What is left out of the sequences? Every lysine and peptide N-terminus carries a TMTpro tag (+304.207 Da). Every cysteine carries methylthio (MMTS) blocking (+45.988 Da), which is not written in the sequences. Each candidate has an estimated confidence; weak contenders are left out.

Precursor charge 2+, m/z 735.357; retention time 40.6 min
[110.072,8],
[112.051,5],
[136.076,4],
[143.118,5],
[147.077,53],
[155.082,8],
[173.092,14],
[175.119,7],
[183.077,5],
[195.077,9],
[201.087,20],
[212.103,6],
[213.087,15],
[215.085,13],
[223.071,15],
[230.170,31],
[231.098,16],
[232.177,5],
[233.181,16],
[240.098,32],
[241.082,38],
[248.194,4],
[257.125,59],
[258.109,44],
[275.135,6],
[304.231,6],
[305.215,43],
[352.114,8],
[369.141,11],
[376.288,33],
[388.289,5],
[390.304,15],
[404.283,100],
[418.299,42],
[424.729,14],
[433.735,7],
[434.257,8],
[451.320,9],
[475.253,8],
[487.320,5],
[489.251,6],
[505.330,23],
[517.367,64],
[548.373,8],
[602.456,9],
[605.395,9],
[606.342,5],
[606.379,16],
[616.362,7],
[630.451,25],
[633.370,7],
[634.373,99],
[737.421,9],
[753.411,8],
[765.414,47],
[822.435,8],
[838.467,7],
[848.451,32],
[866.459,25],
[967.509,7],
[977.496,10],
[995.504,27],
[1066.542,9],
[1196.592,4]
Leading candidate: LSEMTEAEQQ (almost certain)
Explained intensity: 48%
Organism: Homo sapiens
Measured neutral mass: 1468.699 Da
Peptide ends: one end was not made by the enzyme
Residues whose order the peaks leave open: none
Fragment matches: y(1)+ at 147.077, y(2)+ at 275.135, b(1)+ at 418.299, b(2)+ at 505.330, b(3)+ at 634.373, b(4)+ at 765.414, b(5)+ at 866.459, b(6)+ at 995.504, b(7)+ at 1066.542, y(2)-H2O+ at 257.125, y(2)-NH3+ at 258.109, b(2)-H2O+ at 487.320, b(3)-H2O+ at 616.362, b(5)-H2O+ at 848.451, b(6)-H2O+ at 977.496, a(1)+ at 390.304, a(3)+ at 606.379, a(4)+ at 737.421, a(5)+ at 838.467, a(6)+ at 967.509, whole tag at 305.215

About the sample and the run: Sampled organism(s): Homo sapiens. For digestion, trypsin was used. Fragmentation: HCD; instrument: Orbitrap Exploris 480.